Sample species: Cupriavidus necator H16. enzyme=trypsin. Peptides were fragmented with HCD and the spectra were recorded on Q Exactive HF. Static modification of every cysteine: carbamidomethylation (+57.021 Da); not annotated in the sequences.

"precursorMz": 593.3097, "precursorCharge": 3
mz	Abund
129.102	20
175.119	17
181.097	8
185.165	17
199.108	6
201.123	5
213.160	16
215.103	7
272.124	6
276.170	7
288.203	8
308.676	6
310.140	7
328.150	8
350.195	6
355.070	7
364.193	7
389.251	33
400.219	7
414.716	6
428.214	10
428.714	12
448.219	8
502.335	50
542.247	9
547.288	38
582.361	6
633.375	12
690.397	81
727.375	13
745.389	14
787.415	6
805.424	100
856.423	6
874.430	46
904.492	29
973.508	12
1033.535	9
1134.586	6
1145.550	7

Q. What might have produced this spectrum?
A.
1) FKGDVPTEVDGMLTLR	firm, 99%

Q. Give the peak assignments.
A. 175.119 is y1, 181.097 is internal PT-H2O, 199.108 is internal PT, 215.103 is internal DV, 272.124 is internal GDV, 276.170 is b2, 288.203 is y2, 308.676 is y5-NH3++, 310.140 is internal PTE-H2O, 328.150 is internal PTE, 364.193 is b7-H2O++, 389.251 is y3, 400.219 is internal KGDV, 428.714 is b8-H2O++, 448.219 is b4, 502.335 is y4, 542.247 is internal PTEVD, 547.288 is b5, 633.375 is y5, 690.397 is y6, 727.375 is b7-H2O, 745.389 is b7, 787.415 is y7-H2O, 805.424 is y7, 856.423 is b8-H2O, 874.430 is b8, 904.492 is y8, 973.508 is b9, 1033.535 is y9, 1134.586 is y10, 1145.550 is b11

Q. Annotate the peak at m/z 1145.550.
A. m/z 1145.550 is identified as b11, representing the first 11 residues (FKGDVPTEVDG), charge 1+.